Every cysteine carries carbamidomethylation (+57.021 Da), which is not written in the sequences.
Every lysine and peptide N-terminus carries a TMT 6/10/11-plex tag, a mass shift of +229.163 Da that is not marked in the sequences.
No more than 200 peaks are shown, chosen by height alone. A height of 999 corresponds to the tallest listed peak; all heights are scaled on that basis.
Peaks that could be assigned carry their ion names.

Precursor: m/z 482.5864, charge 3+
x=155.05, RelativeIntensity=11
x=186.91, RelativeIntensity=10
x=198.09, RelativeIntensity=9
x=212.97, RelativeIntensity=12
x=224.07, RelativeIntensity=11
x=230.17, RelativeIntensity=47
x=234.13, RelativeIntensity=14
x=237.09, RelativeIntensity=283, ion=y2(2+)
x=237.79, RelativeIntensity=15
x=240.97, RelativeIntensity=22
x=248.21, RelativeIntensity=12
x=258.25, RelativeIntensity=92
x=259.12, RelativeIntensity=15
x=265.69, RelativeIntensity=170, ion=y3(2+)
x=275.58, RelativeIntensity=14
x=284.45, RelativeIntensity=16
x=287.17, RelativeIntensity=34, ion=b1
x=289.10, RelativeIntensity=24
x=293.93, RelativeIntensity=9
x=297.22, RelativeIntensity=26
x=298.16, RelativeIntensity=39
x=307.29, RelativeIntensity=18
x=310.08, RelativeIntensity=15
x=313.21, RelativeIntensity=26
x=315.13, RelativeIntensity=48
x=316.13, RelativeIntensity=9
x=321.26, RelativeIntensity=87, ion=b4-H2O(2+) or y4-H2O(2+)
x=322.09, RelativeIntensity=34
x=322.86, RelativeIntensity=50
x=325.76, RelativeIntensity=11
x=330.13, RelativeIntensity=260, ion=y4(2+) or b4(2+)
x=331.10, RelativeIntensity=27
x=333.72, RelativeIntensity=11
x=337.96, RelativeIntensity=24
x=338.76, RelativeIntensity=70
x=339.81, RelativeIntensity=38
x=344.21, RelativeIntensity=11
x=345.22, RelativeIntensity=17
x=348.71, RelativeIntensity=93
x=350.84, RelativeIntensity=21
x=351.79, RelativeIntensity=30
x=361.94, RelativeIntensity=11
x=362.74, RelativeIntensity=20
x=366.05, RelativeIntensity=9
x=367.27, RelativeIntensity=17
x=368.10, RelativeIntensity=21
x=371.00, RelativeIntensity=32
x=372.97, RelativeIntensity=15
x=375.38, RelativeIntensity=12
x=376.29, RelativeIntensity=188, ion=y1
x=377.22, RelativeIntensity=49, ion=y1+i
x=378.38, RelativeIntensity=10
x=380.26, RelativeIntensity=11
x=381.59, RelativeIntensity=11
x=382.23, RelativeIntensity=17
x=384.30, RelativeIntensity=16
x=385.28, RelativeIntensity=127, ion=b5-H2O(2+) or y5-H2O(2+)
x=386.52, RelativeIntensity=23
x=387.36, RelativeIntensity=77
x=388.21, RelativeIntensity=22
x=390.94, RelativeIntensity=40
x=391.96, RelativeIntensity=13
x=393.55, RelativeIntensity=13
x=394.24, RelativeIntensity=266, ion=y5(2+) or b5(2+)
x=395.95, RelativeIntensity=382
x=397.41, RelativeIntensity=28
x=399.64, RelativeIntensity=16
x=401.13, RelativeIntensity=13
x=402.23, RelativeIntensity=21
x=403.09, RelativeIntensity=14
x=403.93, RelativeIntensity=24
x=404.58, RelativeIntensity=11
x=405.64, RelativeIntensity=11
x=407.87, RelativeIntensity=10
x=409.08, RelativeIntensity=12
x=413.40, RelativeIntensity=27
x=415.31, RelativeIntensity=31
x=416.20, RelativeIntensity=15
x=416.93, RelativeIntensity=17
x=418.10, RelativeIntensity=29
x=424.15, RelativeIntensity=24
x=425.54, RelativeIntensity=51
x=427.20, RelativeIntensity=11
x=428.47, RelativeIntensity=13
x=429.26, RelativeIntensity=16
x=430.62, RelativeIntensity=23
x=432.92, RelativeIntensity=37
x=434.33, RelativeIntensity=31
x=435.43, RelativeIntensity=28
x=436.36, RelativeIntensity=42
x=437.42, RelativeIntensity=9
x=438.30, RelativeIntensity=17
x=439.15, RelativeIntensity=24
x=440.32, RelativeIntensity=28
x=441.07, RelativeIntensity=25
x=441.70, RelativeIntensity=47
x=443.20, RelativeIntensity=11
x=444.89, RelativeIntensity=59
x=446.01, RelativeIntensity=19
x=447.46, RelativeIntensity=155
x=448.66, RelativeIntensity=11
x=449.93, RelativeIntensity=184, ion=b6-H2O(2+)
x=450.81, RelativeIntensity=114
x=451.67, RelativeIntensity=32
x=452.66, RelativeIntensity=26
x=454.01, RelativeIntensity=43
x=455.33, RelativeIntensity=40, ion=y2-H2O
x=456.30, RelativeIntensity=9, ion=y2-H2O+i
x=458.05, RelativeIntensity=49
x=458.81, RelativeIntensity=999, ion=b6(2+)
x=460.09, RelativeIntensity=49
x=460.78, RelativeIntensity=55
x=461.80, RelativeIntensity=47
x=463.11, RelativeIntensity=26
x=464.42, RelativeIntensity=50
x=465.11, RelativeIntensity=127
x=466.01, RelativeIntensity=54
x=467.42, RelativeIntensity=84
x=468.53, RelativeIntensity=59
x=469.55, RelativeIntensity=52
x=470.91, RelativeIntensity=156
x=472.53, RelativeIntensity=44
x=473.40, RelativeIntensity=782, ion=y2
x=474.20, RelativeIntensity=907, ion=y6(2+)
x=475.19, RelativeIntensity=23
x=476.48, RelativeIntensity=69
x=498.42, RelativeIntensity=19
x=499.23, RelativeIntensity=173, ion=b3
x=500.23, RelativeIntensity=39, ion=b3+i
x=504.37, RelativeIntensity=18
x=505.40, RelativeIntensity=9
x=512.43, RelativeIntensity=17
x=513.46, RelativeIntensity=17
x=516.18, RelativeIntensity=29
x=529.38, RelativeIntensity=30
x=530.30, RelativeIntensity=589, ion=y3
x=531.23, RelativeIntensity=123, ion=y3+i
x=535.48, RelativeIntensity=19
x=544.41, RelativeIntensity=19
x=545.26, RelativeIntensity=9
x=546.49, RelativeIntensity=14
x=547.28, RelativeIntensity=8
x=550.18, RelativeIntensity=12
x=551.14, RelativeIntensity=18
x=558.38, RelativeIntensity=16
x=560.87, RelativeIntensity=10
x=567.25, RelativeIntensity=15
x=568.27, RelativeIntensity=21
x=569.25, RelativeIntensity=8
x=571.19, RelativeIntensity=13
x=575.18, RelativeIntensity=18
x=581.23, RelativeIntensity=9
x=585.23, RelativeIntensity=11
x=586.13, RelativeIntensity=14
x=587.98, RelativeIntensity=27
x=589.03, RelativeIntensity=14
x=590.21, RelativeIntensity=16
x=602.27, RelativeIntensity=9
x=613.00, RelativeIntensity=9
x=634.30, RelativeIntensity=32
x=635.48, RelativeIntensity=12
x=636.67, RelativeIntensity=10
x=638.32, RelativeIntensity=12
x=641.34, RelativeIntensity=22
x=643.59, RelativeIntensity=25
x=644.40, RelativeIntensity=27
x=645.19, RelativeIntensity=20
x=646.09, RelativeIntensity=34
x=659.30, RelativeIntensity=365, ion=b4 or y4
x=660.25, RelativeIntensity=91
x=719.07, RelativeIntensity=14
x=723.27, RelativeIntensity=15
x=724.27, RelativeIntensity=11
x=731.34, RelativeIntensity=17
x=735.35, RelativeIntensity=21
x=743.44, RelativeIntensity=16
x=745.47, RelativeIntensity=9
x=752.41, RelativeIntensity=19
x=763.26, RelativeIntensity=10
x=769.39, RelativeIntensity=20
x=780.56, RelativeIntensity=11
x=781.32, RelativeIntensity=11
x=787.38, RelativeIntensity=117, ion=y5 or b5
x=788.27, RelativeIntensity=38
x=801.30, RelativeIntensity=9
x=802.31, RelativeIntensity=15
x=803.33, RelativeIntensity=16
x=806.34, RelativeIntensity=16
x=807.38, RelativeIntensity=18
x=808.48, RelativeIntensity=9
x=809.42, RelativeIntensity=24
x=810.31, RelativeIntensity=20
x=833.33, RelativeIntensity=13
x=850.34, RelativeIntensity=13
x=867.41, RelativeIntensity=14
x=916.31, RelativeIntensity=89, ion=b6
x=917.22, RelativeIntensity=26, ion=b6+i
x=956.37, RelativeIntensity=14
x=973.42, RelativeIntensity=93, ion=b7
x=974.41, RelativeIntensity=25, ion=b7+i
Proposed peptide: GPDCQEGPK (0.99)
Modifications: only the fixed ones
Elemental formula: C55[13C]8H102N14[15N]2O20S
Explained intensity: 55%
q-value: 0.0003
Taxon: Mus musculus

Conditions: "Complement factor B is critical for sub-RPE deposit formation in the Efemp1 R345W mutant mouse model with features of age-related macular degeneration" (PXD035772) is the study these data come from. The sample was taken from Mus musculus. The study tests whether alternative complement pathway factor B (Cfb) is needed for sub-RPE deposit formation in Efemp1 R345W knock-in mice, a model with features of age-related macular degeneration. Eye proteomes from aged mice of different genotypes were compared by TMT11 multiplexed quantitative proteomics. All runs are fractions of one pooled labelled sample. The digesting enzyme was trypsin. Precursors were fragmented using CID; instrument: Orbitrap Fusion Lumos. Fragment masses are of low resolution, good to about 0.5 m/z.